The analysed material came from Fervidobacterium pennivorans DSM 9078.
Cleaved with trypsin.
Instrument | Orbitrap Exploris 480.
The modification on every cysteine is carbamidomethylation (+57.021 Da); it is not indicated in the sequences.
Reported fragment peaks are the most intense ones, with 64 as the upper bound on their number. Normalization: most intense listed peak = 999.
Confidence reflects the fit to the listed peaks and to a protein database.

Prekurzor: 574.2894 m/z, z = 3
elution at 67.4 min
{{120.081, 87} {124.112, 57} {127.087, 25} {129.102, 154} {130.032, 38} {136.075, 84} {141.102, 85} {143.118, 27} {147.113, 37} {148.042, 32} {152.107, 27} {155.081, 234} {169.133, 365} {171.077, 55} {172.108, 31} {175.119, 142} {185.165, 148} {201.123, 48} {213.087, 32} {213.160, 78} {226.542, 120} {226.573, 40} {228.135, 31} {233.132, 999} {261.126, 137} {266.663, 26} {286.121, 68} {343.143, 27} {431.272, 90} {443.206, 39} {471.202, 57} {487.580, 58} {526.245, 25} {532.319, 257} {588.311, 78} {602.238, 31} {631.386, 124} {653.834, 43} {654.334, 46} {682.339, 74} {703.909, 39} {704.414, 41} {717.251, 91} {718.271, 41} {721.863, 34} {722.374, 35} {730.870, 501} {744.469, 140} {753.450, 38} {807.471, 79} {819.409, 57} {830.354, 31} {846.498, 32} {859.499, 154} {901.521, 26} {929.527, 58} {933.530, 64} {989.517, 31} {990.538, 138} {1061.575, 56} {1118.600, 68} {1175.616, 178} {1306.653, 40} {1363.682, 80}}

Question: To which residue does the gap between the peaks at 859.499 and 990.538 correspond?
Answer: The separation is 131.039, consistent with methionine (M) at residue mass 131.040.

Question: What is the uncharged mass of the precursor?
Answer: 1719.846 Da, calculated as (m/z − 1.00728) × 3.

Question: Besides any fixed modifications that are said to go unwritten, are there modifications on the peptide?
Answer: Yes, it carries oxidation on M1.

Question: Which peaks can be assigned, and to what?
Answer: 175.119 = y1 +R; 431.272 = y4 +GAK; 532.319 = y5 +T; 266.663 = y5++; 631.386 = y6 +V; 744.469 = y7 +L; 859.499 = y8 +D; 990.538 = y9 +M; 1061.575 = y10 +A; 1118.600 = y11 +G; 1175.616 = y12 +G; 588.311 = y12++; 1306.653 = y13 +M; 653.834 = y13++; 1363.682 = y14 +G; 682.339 = y14++; 730.870 = y15++ +P; 487.580 = y15+++; 261.126 = b2 +M(+15.99)I; 721.863 = y15-H2O++; 233.132 = a2; 127.087 = PG-CO internal; 155.081 = PG internal; 185.165 = LV-CO internal; 201.123 = VT internal; 213.160 = LV internal; 286.121 = PGM internal; 343.143 = PGMG internal; 471.202 = PGMGGA internal; 654.334 = y13++ isotope

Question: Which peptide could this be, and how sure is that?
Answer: M(+15.99)IPGMGGAMDLVTGAKR, 99%